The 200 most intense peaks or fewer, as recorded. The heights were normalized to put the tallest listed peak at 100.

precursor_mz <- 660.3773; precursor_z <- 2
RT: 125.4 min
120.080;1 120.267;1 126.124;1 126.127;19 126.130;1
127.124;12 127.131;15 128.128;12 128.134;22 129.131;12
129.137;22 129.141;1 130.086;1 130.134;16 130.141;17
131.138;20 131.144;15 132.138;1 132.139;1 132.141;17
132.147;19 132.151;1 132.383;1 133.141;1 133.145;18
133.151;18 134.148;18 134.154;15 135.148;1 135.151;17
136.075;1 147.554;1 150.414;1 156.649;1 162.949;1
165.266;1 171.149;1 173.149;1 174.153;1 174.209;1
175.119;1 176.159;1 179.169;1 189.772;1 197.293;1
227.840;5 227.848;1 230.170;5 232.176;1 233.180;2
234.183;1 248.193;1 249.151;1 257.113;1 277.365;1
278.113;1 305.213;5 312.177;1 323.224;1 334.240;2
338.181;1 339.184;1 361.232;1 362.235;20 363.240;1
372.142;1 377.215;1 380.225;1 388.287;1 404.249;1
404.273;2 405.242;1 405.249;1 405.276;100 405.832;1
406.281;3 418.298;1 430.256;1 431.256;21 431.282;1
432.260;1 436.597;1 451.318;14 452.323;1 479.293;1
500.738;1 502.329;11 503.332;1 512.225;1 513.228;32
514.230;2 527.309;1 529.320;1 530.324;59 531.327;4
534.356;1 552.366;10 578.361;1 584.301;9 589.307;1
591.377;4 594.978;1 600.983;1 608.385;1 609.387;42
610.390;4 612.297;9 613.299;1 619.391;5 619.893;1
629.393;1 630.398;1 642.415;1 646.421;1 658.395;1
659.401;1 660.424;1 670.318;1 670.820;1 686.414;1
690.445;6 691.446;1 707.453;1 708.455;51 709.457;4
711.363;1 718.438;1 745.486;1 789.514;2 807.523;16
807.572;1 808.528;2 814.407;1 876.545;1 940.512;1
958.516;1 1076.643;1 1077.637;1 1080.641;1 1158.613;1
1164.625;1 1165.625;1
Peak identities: 126.124: tag reporter, 126.127: tag reporter, 126.130: tag reporter, 127.124: tag reporter, 127.131: tag reporter, 128.128: tag reporter, 128.134: tag reporter, 129.131: tag reporter, 129.137: tag reporter, 129.141: tag reporter, 130.134: tag reporter, 130.141: tag reporter, 131.138: tag reporter, 131.144: tag reporter, 132.138: tag reporter, 132.139: tag reporter, 132.141: tag reporter, 132.147: tag reporter, 132.151: tag reporter, 133.141: tag reporter, 133.145: tag reporter, 133.151: tag reporter, 134.148: tag reporter, 134.154: tag reporter, 135.148: tag reporter, 135.151: tag reporter, 305.213: tag ion, 334.240: a1, 362.235: b1, 363.240: b1 isotope, 451.318: y1, 452.323: y1 isotope, 513.228: b2, 514.230: b2 isotope, 534.356: y2-H2O, 552.366: y2, 584.301: a3, 591.377: y3-H2O, 609.387: y3, 610.390: y3 isotope, 612.297: b3, 613.299: b3 isotope, 690.445: y4-H2O, 691.446: y4-H2O isotope, 708.455: y4, 709.457: y4 isotope, 711.363: b4, 789.514: y5-H2O, 807.523: y5, 808.528: y5 isotope, 940.512: y6-H2O, 958.516: y6
Plausible peptides: {"(+304.21)-GC(+47.98)VVGTK(+304.21)": "fairly confident"}
PTMs: a TMTpro tag on the N-terminus, trioxidation on C2 and a TMTpro tag on K7
Molecular formula: C43[13C]14H100N10[15N]4O18S
Calculated monoisotopic mass: 1318.7412 Da
Precursor mass error: -0.9 ppm
Bonds covered: 6 of 6
Source protein: Large ribosomal subunit protein uL3 (RPL3, P39023)
Order taken from the database: none

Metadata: Sample: Homo sapiens. Digestion enzyme: trypsin. Method used for fragmentation: HCD.